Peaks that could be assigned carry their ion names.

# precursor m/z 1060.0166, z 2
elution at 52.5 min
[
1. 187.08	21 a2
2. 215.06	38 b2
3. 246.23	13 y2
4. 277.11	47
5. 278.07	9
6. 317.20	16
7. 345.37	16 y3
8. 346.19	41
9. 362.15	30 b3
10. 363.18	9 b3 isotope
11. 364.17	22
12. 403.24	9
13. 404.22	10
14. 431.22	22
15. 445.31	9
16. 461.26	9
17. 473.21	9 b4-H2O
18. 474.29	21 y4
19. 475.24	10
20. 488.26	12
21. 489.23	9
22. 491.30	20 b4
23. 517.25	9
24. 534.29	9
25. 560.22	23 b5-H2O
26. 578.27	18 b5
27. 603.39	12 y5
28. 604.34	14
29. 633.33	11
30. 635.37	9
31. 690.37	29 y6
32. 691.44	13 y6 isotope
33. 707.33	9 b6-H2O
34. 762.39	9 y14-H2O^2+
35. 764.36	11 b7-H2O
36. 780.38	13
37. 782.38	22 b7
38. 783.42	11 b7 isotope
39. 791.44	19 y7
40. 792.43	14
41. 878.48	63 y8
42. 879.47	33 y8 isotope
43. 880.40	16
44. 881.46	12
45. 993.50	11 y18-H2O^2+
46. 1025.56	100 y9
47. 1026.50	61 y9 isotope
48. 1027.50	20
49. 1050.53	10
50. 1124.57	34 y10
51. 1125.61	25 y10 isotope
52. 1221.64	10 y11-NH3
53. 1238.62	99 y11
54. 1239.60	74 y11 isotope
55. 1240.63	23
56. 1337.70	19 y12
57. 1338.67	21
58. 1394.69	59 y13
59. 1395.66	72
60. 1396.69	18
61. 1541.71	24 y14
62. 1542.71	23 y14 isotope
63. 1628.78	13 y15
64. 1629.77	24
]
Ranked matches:
  DVFESFGVNVFSTSEEVVK | 99%
Elemental formula: C96H143N21O33
Calculated mass: 2118.0157 Da
Precursor error: +1.4 ppm
Matched intensity: 66%
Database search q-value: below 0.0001
Precursor neutral mass: 2118.019 Da

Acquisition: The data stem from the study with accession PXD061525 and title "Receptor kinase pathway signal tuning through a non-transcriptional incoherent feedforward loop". This sample is of Arabidopsis thaliana origin. Conditions of this sample: treatment: CLE45 peptide; material: roots; dose: 20 nM; time: 3 h treatment; extract: anti-GFP immunoprecipitate, gel lane 15-250 kDa. The protein sample was treated with trypsin for digestion. These spectra were measured on Orbitrap Fusion. Fragment tolerance: 0.5 m/z.